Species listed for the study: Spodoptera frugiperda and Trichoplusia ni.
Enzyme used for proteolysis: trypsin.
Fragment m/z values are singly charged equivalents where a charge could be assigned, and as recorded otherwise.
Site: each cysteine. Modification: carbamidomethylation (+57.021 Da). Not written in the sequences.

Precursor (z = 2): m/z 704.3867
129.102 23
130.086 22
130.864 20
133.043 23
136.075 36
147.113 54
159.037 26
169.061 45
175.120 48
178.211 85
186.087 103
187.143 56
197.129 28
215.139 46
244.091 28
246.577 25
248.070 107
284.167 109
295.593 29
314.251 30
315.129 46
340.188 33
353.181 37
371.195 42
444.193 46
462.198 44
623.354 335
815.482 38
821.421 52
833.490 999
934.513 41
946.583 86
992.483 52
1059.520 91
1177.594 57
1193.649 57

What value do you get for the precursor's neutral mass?
1406.759 Da, found by subtracting 1.00728 from the m/z and multiplying the difference by 2.

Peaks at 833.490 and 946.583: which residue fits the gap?
The spacing comes out at 113.093. That corresponds to leucine or isoleucine (L/I), residue mass 113.084.

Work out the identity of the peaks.
y1 (147.113); y2 (284.167); y5 (623.354); y7 (833.490); y8 (946.583); y10 (1193.649); b2 (215.139); b4 (462.198); y1-H2O (129.102); y1-NH3 (130.086); y7-H2O (815.482); b2-H2O (197.129); b4-H2O (444.193); a2 (187.143); int. SC (248.070); int. PLE (340.188); imm C(cam) (133.043)

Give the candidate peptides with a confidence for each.
LTSCIPLPLEHK, probability 99%

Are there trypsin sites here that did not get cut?
No missed sites.

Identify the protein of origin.
Glutathione synthetase (LOC113494305, A0A7E5VJC9, Trichoplusia ni), residues 6 to 17.